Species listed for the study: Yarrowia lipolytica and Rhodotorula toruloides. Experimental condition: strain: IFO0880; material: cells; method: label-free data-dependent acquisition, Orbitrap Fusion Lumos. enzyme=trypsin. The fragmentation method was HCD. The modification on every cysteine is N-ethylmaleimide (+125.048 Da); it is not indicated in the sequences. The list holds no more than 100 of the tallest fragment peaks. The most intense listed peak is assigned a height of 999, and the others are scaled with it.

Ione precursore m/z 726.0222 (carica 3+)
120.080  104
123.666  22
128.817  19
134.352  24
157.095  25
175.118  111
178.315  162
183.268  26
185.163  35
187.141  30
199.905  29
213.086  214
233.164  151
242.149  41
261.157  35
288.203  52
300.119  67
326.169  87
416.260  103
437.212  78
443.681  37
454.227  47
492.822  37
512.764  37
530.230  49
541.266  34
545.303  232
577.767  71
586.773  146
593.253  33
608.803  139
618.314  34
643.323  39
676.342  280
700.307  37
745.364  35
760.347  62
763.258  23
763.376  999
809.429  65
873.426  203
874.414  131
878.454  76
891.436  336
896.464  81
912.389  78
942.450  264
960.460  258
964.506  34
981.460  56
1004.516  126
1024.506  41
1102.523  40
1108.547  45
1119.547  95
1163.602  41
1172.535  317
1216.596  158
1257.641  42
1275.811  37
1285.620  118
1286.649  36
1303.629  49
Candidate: IFTM(ox)HGGLSPDLQSMEQIR [0.99]
Modified residues: oxidation on M4
Bonds covered: 13 of 18
Residues whose order the peaks leave open: I1-F2, T3-G7
Peak assignments:
175.118,y1 +R
288.203,y2 +I
416.260,y3 +Q
545.303,y4 +E
676.342,y5 +M
763.376,y6 +S
891.436,y7 +Q
1004.516,y8 +L
1119.547,y9 +D
1216.596,y10 +P
608.803,y10++
1303.629,y11 +S
261.157,b2 +IF
760.347,b7
873.426,b8 +L
437.212,b8++
960.460,b9 +S
1172.535,b11 +PD
586.773,b11++
1285.620,b12 +L
643.323,b12++
745.364,y6-H2O
874.414,y7-NH3
1102.523,y9-NH3
809.429,b8-CH4SO
896.464,b9-CH4SO
942.450,b9-H2O
1108.547,b11-CH4SO
577.767,b11-H2O++
233.164,a2
213.086,int PD
242.149,int LQ
300.119,int SPD
326.169,int PDL
454.227,int PDLQ
120.080,Imm-F